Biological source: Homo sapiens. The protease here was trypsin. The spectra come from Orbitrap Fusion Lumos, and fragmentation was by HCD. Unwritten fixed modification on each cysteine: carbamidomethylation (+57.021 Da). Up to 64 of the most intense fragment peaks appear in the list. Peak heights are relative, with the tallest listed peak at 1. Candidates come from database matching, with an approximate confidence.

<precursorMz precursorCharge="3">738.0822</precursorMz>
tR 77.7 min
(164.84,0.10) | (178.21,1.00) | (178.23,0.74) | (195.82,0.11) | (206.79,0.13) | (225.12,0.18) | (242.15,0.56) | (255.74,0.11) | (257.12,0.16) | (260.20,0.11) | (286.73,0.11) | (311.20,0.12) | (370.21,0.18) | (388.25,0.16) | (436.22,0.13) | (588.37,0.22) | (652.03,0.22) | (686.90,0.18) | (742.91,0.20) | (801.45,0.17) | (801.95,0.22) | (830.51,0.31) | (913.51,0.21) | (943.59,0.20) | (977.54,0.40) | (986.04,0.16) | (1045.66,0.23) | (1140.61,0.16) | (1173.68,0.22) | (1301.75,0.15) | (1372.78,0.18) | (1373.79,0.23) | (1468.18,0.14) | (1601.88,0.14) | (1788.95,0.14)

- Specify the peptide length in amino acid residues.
  The peptide has 19 residues.

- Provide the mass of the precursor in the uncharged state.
  (m/z − 1.00728) × 3 = 2211.225 Da.

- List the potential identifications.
  LQQQLTQAQETLK(gg)SLGALK
Probability: 99%

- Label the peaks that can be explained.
  b2-NH3	225.12
b2	242.15
internal QQ	257.12
y2	260.20
b3	370.21
y4	388.25
y6	588.37
y12²⁺	686.90
y14²⁺	801.45
y14²⁺ isotope	801.95
y7	830.51
y16-NH3²⁺	913.51
y8	943.59
y17-NH3²⁺	977.54
y17²⁺	986.04
y10	1173.68
y11	1301.75
y12	1372.78
y12 isotope	1373.79
y14	1601.88

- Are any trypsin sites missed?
  Count: 0.

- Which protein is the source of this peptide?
  Transducin beta-like protein 2 (TBL2, Q9Y4P3), residues 428 to 446.